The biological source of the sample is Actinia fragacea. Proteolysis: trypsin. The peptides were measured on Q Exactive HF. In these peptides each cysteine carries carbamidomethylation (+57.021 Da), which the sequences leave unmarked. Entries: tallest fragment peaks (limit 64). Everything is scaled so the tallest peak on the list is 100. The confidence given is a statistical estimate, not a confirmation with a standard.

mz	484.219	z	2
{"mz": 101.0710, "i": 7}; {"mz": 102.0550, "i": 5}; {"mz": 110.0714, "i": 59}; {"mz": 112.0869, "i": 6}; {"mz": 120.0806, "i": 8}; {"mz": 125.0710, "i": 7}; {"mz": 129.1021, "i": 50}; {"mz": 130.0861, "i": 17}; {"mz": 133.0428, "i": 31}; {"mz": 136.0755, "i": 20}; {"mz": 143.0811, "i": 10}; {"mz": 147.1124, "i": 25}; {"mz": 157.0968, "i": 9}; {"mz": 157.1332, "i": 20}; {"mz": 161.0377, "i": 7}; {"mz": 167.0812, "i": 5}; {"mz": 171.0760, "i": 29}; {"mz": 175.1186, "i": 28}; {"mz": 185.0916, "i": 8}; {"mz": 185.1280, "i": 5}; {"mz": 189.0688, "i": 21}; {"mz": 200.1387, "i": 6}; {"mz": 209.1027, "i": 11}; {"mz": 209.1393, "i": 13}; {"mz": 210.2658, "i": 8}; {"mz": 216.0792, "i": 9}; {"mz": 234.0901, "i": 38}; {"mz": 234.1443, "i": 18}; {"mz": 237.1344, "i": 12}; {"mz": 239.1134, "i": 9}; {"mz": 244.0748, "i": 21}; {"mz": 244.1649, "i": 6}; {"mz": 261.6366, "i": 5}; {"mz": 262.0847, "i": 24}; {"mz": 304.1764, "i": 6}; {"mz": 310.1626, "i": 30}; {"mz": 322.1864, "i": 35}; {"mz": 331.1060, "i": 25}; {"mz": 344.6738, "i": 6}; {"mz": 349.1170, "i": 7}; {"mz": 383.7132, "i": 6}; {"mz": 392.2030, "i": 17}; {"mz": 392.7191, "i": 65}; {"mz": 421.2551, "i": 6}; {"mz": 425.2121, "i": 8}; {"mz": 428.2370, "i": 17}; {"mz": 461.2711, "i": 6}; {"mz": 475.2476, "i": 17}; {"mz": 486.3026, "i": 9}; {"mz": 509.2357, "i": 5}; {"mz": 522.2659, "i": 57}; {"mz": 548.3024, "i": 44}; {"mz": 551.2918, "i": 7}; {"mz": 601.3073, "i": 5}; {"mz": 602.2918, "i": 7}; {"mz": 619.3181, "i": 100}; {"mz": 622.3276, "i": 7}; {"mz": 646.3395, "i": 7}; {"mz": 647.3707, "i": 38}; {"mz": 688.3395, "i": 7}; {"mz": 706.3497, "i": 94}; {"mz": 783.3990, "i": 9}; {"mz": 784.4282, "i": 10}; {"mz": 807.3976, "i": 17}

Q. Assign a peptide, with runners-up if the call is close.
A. CTSPPYSR
Assignment confidence: 99%

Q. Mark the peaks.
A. 112.0869 is immonium R-NH3; 133.0428 is a1; 136.0755 is immonium Y; 157.0968 is int. SP-CO; 167.0812 is int. SP-H2O; 175.1186 is y1; 185.0916 is int. SP; 234.0901 is a2; 244.0748 is b2-H2O; 261.6366 is y4++; 262.0847 is b2; 310.1626 is y5++; 331.1060 is b3-H2O; 344.6738 is y6-H2O++; 349.1170 is b3; 425.2121 is y3; 522.2659 is y4; 601.3073 is y5-H2O; 602.2918 is y5-NH3; 619.3181 is y5; 688.3395 is y6-H2O; 706.3497 is y6; 807.3976 is y7

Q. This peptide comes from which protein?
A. Uncharacterized protein LOC116307005 (LOC116307005, A0A6P8J4T9, Actinia tenebrosa), residues 6807 to 6814.

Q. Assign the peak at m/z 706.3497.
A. At m/z 706.3497 the ion is y6, which denotes the last 6 residues (SPPYSR), charge 1+.

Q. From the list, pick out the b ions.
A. b2 and b3.